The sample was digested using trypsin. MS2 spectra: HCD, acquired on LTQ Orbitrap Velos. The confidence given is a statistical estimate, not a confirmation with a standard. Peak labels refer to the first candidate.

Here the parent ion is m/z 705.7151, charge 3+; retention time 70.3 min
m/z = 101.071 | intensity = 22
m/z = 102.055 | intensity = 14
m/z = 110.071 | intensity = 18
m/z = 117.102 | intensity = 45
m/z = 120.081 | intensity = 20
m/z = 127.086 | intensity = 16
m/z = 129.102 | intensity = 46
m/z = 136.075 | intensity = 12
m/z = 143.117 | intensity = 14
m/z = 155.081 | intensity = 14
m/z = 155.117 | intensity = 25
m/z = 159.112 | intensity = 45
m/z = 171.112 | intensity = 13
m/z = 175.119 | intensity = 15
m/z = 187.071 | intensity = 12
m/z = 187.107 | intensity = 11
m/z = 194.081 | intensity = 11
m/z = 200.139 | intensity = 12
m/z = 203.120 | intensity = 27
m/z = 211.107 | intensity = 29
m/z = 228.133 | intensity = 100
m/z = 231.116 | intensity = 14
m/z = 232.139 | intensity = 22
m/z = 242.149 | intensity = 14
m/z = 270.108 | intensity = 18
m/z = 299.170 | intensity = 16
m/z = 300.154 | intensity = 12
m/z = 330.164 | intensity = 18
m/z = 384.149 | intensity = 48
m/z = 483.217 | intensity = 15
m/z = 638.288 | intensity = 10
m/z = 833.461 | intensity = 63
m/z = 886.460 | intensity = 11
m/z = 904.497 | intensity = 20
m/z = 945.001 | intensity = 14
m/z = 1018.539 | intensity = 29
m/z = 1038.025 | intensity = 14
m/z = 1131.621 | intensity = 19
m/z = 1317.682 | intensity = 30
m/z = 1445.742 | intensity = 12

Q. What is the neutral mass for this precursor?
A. The neutral mass is 2114.123 Da, from (m/z − 1.00728) × 3.

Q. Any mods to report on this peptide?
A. No reportable modification.

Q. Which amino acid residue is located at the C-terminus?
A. The residue is arginine (R).

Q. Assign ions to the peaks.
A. 175.119 -> y1 +R, 232.139 -> y2 +G, 833.461 -> y7, 904.497 -> y8 +A, 1018.539 -> y9 +N, 1131.621 -> y10 +L, 1317.682 -> y12 +GE, 1445.742 -> y13 +Q, 228.133 -> b2 +VQ, 211.107 -> b2-NH3, 200.139 -> a2, 187.071 -> internal GE, 242.149 -> internal QL, 299.170 -> internal IQG, 300.154 -> internal GEL, 330.164 -> internal LDT, 101.071 -> immonium Q, 102.055 -> immonium E, 120.081 -> immonium F

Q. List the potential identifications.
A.
1) VQLDTIQGELNAPTQFKGR (confidence 90%)

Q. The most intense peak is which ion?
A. mz=228.133; ion=b2; description=the first 2 residues (VQ), charge 1+

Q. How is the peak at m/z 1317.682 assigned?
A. The peak at m/z 1317.682 comes from y12, that is, the last 12 residues (GELNAPTQFKGR), charge 1+.